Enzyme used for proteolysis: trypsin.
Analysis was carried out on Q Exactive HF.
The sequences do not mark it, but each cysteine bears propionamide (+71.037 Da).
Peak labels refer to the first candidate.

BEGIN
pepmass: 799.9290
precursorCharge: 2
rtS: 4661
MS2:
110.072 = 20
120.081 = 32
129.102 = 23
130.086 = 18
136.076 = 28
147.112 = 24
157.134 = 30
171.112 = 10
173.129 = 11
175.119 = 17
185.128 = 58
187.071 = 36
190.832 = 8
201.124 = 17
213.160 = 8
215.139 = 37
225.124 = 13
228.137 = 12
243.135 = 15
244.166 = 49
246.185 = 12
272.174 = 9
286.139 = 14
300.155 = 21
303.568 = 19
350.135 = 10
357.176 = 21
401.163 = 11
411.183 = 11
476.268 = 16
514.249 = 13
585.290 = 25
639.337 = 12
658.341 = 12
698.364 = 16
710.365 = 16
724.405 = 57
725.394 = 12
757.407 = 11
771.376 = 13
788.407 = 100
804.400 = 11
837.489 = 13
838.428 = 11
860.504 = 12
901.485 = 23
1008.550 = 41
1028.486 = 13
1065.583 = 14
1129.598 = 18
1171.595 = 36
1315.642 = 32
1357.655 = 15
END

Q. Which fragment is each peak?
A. 175.119 y1, 788.407 y7, 901.485 y8, 1129.598 y10, 185.128 b2, 300.155 b3, 357.176 b4, 585.290 b6, 698.364 b7, 724.405 y7-64, 771.376 y7-17, 837.489 y8-64, 157.134 a2, 286.139 int IDG, 401.163 int DGLD

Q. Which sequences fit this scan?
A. AIDGLDLLPAM[Oxidation]LQGR, probability 99%
Apparently also in the isolation window: ELGEYGLQAYTEVK, 2+, precursor 800.39. Ions: 147.112 y1, 243.135 b2, 476.268 y4, 639.337 y5, 710.365 y6, 838.428 y7, 1171.595 y10, 1357.655 y12